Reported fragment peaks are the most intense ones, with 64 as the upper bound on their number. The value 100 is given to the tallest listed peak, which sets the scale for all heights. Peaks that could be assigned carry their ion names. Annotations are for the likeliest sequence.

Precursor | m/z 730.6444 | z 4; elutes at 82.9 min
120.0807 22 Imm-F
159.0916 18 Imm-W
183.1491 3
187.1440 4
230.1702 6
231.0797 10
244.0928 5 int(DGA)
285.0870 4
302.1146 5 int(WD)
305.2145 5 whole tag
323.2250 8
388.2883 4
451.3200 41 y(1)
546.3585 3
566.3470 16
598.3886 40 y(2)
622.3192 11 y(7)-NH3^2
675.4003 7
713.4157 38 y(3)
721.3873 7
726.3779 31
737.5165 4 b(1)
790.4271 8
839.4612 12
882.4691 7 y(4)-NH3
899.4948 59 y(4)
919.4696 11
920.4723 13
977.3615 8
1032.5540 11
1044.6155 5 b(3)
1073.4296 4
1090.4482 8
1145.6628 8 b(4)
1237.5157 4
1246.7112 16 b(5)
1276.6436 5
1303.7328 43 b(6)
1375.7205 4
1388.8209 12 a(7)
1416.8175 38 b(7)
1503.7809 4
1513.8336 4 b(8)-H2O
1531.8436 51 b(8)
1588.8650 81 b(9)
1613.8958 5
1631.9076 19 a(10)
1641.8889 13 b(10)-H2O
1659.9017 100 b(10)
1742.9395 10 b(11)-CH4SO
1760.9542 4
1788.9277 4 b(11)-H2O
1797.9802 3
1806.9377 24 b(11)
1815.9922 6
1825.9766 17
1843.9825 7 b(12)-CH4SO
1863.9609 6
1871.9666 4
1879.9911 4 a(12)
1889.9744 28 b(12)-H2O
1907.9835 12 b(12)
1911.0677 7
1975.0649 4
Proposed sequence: (tmtpro)-K(tmtpro)FC(cam)TTGIDGAM(ox)TIWDFK(tmtpro) (confidence 0.99)
PTMs: a TMTpro tag on the N-terminus, a TMTpro tag on K1, carbamidomethylation on C3, oxidation on M11 and a TMTpro tag on K17; Intensity explained: 74%; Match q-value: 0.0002; Source protein: Actin-related protein 2/3 complex subunit 1A (Arpc1a, Q99PD4); Order taken from the database: F2-C3

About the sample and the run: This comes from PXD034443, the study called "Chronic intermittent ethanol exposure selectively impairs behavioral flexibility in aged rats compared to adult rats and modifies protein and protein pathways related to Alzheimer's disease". Sampled organism(s): Rattus norvegicus. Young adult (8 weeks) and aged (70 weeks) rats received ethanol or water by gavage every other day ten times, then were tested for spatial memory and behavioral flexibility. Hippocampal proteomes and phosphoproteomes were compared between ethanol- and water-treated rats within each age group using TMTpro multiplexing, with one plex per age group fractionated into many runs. Experimental condition: material: hippocampus; time: young adult (8 weeks old at start); tmt mix: ethanol gavage and water gavage rats; fraction: 16. Protease used: trypsin. Note that the instrument was Q Exactive HF.